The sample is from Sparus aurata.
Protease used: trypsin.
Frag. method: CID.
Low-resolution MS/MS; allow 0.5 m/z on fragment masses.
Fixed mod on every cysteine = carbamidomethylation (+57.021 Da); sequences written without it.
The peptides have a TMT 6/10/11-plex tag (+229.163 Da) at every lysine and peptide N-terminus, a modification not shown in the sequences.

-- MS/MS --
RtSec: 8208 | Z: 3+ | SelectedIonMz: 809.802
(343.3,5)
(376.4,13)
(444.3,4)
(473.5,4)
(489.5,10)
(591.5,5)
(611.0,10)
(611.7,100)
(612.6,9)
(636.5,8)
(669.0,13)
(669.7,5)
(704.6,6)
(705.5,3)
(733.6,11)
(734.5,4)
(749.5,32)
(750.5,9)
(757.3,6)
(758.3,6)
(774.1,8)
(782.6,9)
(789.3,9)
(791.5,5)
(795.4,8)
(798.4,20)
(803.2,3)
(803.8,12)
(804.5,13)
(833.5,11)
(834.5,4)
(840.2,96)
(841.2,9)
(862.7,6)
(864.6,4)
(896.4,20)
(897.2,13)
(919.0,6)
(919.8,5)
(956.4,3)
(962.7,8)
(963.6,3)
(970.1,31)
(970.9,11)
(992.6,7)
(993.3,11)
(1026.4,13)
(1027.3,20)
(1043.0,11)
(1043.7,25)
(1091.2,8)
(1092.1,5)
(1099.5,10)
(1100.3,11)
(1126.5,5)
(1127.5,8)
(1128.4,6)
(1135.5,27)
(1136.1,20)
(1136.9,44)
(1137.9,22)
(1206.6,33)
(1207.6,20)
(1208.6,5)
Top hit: LTFLEEEDKDLFIK
Reliability: 0.99
Chemical formula: C105[13C]12H186N19[15N]3O32 | Theoretical neutral mass: 2426.3917 Da | Explained intensity: 60% | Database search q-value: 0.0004 | From protein: Dipeptidyl peptidase 3 (DPP3, A0A671VIP8) | Organism: Sparus aurata | Measured neutral mass: 2426.384 Da
Labelled peaks: b1 343.3 | y1 376.4 | b2 444.3 | y2 or y8^3 489.5 | b3 591.5 | y6^2 611.7 | y3 636.5 | y7^2 669.0 | b4 704.6 | b4 isotope 705.5 | y8^2 733.6 | y4 749.5 | y4 isotope 750.5 | b9^2 782.6 | y9^2 798.4 | parent-H2O^3 803.8 | b5 833.5 | b5 isotope 834.5 | b10^2 840.2 | y10^2 862.7 | y5 864.6 | b11^2 896.4 | y11^2 919.0 | b6 962.7 | b6 isotope 963.6 | b12^2 970.1 | y12^2 992.6 | b13^2 1026.4 | y13^2 1043.0 | b8 1206.6 | b8 isotope 1207.6